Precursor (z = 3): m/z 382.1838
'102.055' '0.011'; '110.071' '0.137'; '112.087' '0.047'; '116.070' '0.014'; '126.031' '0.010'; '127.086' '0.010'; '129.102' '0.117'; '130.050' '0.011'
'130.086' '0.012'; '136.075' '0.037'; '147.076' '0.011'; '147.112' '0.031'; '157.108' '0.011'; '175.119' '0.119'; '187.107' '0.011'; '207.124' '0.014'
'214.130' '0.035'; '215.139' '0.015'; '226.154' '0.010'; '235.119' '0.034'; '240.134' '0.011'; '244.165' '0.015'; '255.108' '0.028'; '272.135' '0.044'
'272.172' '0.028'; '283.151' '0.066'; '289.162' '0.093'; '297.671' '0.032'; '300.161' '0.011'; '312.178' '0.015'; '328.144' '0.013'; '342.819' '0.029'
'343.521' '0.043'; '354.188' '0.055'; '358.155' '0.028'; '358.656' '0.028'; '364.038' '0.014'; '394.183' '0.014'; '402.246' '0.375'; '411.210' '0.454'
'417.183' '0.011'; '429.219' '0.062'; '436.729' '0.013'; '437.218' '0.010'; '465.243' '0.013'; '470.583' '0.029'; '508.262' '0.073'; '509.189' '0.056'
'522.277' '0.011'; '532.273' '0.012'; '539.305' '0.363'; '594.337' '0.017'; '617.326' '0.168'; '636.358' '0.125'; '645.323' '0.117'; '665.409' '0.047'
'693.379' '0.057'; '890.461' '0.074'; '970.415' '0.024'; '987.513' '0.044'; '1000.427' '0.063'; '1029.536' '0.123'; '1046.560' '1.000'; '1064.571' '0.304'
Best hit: RGS(ph)AGPHLNR (99%)
Modifications: phosphorylation on S3
Chemical formula: C43H74N19O16P
Intensity explained: 48%
Backbone bonds with an ion: 7 of 9
Neutral mass: 1143.530 Da
Peak labels: 110.071 H immonium, 112.087 R-NH3 immonium, 157.108 y1-H2O+, 175.119 y1+, 207.124 internal-PH-CO, 214.130 b2+, 235.119 internal-PH, 272.135 y2-NH3+, 283.151 b3-H3PO4+, 289.162 y2+, 354.188 b4-H3PO4+, 402.246 y3+, 411.210 b5-H3PO4+, 436.729 b9-H3PO4++, 508.262 b6-H3PO4+, 509.189 b5+, 522.277 y4-NH3+, 539.305 y4+, 636.358 y5+, 645.323 b7-H3PO4+, 693.379 y6+, 890.461 y9-H3PO4+

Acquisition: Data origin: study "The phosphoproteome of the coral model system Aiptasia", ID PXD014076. The sample is from Exaiptasia diaphana. Sample conditions: material: whole anemones; extract: TiO2 phosphopeptide enrichment after high pH fractionation. The digest was prepared with trypsin. Processing: isotope clusters collapsed and converted to charge 1; other peaks left as measured.